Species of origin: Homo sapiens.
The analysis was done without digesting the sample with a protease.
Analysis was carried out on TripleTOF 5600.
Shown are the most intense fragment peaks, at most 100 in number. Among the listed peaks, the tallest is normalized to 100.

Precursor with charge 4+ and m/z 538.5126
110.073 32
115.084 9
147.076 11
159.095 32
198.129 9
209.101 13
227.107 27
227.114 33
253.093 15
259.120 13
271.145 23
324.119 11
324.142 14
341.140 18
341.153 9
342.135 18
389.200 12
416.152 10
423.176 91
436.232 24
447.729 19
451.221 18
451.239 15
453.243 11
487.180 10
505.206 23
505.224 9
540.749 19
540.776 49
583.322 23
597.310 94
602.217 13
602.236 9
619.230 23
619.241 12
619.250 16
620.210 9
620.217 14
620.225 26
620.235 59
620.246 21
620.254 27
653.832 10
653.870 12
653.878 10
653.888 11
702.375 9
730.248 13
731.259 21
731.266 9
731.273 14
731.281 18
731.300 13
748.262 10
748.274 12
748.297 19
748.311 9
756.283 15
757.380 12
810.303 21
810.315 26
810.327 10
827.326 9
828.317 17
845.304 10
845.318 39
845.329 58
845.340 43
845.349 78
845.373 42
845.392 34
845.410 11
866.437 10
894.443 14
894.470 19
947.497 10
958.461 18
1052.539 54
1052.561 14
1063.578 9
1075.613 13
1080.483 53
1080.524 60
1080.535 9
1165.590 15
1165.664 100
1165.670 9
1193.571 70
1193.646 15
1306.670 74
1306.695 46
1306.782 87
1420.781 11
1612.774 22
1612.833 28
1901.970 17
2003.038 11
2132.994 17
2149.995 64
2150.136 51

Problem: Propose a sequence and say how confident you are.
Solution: DKDEIRHWILPQDYDHA, 0.99

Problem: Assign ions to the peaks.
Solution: 597.310 [b9(2+)] | 423.176 [y7(2+)] | 1080.524 [b8] | 620.235 [y5] | 1306.695 [b10] | 845.340 [y7] | 227.114 [y2] | 110.073 [immonium H] | 227.107 [b2-NH3] | 436.232 [b10(3+)] | 505.206 [y4] | 748.297 [y6] | 447.729 [b7(2+)] | 342.135 [y3] | 341.140 [b3-H2O] | 828.317 [y7-NH3] | 894.443 [b7] | 602.217 [y5-H2O] | 619.241 [int(PQDYD)] | 757.380 [b6] | 702.375 [b11(2+)] | 827.326 [y7-H2O] | 731.266 [y6-NH3]

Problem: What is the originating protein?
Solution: Reticulocalbin-1 (RCN1, Q15293), residues 265 to 281.

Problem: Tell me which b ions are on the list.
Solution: b6, b7, b8, b9, b10 and b11.